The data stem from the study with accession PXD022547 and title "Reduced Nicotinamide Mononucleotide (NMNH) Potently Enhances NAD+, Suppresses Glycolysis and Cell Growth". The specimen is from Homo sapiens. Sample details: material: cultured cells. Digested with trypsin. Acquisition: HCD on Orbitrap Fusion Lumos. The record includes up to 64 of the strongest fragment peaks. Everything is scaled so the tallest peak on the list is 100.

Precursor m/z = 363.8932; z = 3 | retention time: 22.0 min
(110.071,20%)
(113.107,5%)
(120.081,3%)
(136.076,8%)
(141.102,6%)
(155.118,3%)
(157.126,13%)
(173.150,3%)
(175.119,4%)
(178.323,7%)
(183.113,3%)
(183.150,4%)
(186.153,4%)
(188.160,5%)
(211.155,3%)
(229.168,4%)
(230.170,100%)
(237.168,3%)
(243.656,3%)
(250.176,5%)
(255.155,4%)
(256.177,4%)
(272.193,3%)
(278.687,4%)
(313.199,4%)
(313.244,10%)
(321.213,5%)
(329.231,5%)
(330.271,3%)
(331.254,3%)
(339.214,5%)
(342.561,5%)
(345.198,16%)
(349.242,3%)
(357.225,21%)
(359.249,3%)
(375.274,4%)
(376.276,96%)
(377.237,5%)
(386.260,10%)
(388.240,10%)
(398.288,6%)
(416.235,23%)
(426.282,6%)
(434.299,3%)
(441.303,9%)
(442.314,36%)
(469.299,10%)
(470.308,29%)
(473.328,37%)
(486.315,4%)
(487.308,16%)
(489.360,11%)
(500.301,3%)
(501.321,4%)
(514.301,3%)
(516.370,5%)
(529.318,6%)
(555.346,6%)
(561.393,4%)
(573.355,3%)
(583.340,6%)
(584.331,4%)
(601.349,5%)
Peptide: RVTIM[+15.9949]PK[+229.1629] - 98%
Chemical formula: C45[13C]4H89N12[15N]O12S | Calculated monoisotopic mass: 1088.6579 Da | Error: -0.1 ppm | Backbone bonds with an ion: 5 of 6 | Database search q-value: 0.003 | Observed mass: 1088.658 Da | Residues whose order the peaks leave open: R1-V2
Peak labels: 120.08: b(2)-NH3++; 230.17: tag ion; 237.17: y(2)++; 256.18: b(2); 329.23: a(3); 339.21: b(3)-H2O; 342.56: precursor-CH4SO+++; 357.23: b(3); 359.25: y(1)-NH3; 376.28: y(1); 442.31: a(4); 470.31: b(4); 473.33: y(2)